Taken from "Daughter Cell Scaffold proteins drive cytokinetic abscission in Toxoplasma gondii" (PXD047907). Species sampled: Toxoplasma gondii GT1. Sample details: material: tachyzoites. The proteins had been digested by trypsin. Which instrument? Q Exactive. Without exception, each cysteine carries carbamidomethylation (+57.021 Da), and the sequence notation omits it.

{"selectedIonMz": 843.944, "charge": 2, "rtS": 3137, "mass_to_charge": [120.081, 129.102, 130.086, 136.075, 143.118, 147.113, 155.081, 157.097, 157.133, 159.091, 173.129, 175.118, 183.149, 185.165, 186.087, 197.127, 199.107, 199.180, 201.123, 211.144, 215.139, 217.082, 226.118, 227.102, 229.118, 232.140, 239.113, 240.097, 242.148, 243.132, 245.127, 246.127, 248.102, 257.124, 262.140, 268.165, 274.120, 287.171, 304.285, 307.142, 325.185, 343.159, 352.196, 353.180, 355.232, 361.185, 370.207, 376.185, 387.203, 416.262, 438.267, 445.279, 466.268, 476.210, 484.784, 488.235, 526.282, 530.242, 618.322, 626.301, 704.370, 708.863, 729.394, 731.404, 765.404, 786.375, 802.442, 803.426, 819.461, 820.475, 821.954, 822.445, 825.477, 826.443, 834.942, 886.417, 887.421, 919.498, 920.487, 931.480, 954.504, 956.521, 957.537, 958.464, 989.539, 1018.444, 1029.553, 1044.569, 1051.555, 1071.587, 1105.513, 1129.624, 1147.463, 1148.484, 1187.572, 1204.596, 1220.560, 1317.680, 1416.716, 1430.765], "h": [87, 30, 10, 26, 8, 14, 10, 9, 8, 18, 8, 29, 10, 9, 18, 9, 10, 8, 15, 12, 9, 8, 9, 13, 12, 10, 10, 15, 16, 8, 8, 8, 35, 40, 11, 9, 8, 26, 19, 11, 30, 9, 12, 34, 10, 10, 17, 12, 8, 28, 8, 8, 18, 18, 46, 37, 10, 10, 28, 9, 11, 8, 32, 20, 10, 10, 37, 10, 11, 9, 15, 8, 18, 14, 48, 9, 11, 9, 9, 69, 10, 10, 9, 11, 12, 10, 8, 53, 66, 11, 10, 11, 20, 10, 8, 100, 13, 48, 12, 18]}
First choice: QGALLCIEALSDALGR [high]
Modifications: only the fixed ones
Intensity explained: 46%
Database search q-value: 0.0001
Protein: Putative GCN1 (TGGT1_231480, S7WJ42)
Observed mass: 1685.873 Da
Residues the ladder does not order: Q1-G2, S11-D12, A13-L14
Annotation: [(175.118, "y1"), (232.140, "y2"), (416.262, "y4"), (618.322, "y6"), (731.404, "y7"), (802.442, "y8"), (931.480, "y9"), (1044.569, "y10"), (1204.596, "y11"), (1317.680, "y12"), (1430.765, "y13"), (186.087, "b2"), (257.124, "b3"), (370.207, "b4"), (1187.572, "y11-NH3"), (239.113, "b3-H2O"), (240.097, "b3-NH3"), (352.196, "b4-H2O"), (353.180, "b4-NH3"), (466.268, "b5-NH3"), (626.301, "b6-NH3"), (1051.555, "b10-H2O"), (834.942, "p-H2O²⁺"), (173.129, "int(LS-CO)"), (201.123, "int(LS)"), (215.139, "int(IE-CO)"), (242.148, "int(GAL)"), (243.132, "int(IE)"), (246.127, "int(LC-CO)"), (274.120, "int(LC)"), (355.232, "int(GALL)"), (387.203, "int(LLC)")]